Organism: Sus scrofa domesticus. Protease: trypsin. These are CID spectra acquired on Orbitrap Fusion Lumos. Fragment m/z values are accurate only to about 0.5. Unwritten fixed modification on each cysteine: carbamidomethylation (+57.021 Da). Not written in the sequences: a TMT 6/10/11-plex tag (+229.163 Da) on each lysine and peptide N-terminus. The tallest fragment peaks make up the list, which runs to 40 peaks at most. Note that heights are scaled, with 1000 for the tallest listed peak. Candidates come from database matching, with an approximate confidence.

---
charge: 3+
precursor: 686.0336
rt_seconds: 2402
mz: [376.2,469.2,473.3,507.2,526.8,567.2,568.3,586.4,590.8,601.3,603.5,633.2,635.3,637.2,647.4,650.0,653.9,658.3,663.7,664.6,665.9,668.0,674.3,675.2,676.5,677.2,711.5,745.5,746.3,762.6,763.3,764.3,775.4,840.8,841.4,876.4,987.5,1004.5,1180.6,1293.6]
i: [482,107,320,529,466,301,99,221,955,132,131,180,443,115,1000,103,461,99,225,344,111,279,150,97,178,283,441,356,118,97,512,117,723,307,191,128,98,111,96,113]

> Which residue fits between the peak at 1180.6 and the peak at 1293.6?
That is a gap of 113.0, so it matches leucine or isoleucine (L/I) (residue mass 113.1).

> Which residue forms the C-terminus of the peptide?
Lysine, K.

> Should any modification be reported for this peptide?
No, there is none to report.

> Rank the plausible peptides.
LSHPSDADQIQQMK
Posterior probability: 99%

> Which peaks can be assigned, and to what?
376.2 y1, 469.2 b7^2+, 507.2 y2, 526.8 b8^2+, 567.2 b3, 568.3 b3 iso1, 590.8 b9^2+, 635.3 y3, 647.4 b10^2+, 711.5 b11^2+, 745.5 y11^2+, 763.3 y4, 764.3 y4 iso1, 775.4 b12^2+, 840.8 b13^2+, 876.4 y5, 987.5 y6-NH3, 1004.5 y6, 1180.6 b9, 1293.6 b10

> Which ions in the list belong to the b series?
b3, b7, b8, b9, b10, b11, b12 and b13.

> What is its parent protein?
Spectrin alpha chain, erythrocytic 1 (SPTA1, A0A8D1I5R7), residues 332 to 345 (other genes whose proteins hold it: 2).

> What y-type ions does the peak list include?
y1, y2, y3, y4, y5, y6 and y11.